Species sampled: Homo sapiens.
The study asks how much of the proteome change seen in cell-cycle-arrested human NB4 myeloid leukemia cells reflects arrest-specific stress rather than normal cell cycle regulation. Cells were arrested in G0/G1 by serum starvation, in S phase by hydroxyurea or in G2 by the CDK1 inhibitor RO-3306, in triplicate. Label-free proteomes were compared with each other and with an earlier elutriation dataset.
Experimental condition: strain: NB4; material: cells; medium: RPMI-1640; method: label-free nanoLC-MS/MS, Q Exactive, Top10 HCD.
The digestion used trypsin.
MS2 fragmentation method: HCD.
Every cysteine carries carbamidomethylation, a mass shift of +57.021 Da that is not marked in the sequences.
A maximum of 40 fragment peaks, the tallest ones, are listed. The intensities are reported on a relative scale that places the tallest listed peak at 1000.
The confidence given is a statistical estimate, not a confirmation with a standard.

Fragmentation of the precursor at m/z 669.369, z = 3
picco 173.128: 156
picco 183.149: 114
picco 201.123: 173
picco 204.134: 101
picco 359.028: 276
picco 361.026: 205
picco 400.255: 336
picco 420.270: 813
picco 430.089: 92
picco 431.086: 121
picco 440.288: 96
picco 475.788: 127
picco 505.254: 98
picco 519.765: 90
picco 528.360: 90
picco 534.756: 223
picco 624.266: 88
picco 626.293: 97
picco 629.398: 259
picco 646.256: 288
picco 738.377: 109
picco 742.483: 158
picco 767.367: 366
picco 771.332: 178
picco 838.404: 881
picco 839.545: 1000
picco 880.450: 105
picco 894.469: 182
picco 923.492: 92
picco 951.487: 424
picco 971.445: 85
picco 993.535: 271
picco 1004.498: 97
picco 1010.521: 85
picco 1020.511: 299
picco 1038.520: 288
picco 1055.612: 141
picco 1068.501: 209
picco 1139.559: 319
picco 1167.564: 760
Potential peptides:
#1 (-17.03)-QALDRAEALSEPLTKPVGK (almost certain, 99%)
Mods: cyclisation to pyroglutamate on the N-terminus | Molecular formula: C88H148N24O29 | Monoisotopic mass: 2005.0844 Da | Organism: Homo sapiens | Precursor neutral mass: 2005.085 Da | Order not shown by the fragments: Q1-E7, T14-K15, P16-V17, G18-K19
Identified fragments: int. LS-CO at 173.128, int. LS at 201.123, y2 at 204.134, y4 at 400.255, y8++ at 420.270, int. PLTK at 440.288, y9-H2O++ at 475.788, b10++ at 519.765, y6 at 629.398, y7 at 742.483, b7 at 767.367, b8 at 838.404, a9 at 923.492, b9 at 951.487, a10 at 1010.521, b10-H2O at 1020.511, b10 at 1038.520, y10 at 1055.612, b11 at 1167.564